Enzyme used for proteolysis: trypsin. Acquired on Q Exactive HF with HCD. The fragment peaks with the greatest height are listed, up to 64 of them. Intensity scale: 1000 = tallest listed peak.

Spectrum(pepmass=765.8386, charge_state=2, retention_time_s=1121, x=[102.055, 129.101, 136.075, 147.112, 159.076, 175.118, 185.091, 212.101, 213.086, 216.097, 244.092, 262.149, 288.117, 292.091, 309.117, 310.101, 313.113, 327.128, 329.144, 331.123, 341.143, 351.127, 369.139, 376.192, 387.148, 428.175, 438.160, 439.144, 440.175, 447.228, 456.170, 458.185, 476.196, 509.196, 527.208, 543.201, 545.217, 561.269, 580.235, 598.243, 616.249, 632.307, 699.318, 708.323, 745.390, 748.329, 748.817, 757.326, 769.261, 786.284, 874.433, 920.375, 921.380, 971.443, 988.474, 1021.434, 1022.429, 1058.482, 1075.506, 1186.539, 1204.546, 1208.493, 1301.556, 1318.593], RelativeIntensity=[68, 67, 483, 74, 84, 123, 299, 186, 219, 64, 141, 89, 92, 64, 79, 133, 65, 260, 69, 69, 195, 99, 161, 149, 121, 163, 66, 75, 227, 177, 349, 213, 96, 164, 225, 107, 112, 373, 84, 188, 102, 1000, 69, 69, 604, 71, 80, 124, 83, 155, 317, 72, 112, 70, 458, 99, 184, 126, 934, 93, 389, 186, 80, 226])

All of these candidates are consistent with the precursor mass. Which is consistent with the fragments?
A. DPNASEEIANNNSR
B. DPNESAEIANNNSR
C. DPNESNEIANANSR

Final answer: C, DPNESNEIANANSR. b and y ion matches: 8 for A, 12 for B and 18 for C.

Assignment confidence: 99%
Labelled peaks: y1+ = 175.118, y2+ = 262.149, y3+ = 376.192, y4+ = 447.228, y5+ = 561.269, y6+ = 632.307, y7+ = 745.390, y8+ = 874.433, y9+ = 988.474, y10+ = 1075.506, y11+ = 1204.546, y12+ = 1318.593, y13++ = 708.323, b2+ = 213.086, b3+ = 327.128, b4+ = 456.170, b5+ = 543.201, b7+ = 786.284, y9-NH3+ = 971.443, y10-NH3+ = 1058.482, y11-H2O+ = 1186.539, y12-NH3+ = 1301.556, y13-H2O++ = 699.318, b3-H2O+ = 309.117, b3-NH3+ = 310.101, b4-H2O+ = 438.160, b4-NH3+ = 439.144, b7-NH3+ = 769.261, a2+ = 185.091, a4+ = 428.175, precursor-NH3++ = 757.326, int. PN = 212.101, int. NE-CO = 216.097, int. NE = 244.092, int. NES-H2O = 313.113, int. NES = 331.123, int. PNE = 341.143, immonium E = 102.055